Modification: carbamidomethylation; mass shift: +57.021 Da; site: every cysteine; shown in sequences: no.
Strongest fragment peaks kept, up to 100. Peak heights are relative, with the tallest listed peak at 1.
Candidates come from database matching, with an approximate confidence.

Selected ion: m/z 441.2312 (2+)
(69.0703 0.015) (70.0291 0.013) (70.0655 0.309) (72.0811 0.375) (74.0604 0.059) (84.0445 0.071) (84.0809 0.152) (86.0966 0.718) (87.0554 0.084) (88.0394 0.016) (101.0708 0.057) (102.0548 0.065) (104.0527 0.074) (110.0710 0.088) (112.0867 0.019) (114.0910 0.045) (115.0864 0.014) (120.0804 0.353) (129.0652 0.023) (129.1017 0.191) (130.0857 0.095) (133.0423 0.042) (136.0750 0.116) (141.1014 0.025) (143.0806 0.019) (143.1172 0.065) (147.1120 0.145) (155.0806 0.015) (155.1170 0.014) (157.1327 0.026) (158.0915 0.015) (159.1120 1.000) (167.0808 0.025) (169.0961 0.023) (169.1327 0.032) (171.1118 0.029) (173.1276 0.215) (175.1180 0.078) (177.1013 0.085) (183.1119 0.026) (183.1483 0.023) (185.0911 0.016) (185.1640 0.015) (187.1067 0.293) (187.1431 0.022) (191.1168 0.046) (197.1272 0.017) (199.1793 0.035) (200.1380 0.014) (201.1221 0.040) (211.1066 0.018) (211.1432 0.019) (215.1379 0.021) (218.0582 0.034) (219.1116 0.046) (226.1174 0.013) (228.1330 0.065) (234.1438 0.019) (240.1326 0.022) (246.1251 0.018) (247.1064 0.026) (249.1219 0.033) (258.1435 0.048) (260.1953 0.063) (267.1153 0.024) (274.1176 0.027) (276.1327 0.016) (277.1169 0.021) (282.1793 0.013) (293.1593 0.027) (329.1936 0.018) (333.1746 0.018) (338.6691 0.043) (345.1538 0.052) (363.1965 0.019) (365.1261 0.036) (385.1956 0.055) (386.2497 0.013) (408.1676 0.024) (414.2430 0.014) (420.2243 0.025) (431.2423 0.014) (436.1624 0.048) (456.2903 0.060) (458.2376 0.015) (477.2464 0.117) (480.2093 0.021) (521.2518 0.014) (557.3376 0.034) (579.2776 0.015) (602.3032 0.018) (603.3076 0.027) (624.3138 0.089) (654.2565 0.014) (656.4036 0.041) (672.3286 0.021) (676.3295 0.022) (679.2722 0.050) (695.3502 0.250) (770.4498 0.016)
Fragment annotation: 147.11 = y1, 260.20 = y2, 420.22 = y3, 477.25 = y4, 624.31 = y5, 695.35 = y6, 187.11 = b2, 258.14 = b3, 129.10 = y1-H2O, 130.09 = y1-NH3, 169.10 = b2-H2O, 240.13 = b3-H2O, 159.11 = a2, 143.12 = VA-CO internal, 171.11 = VA internal, 191.12 = AF-CO internal, 218.06 = GC internal, 219.11 = AF internal, 276.13 = AFG internal, 365.13 = FGC internal, 436.16 = AFGC internal, 72.08 = imm. V, 84.08 = imm. K-NH3, 86.10 = imm. L/I, 120.08 = imm. F, 133.04 = imm. C(cam)
Putative IDs:
1. SVAFGCIK: 99%
Modifications: only the fixed ones
Precursor error: +0.2 ppm
Cleavages seen: 6 of 7
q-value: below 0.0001
Species: Sparus aurata
Precursor neutral mass: 880.448 Da
Stretches of unproven order: S1-V2

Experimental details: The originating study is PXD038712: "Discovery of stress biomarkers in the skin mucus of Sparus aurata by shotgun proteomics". The analysed material came from Sparus aurata. The sample: material: skin mucus; treatment: hypoxia. The proteins were cleaved with trypsin. Data were collected on Q Exactive.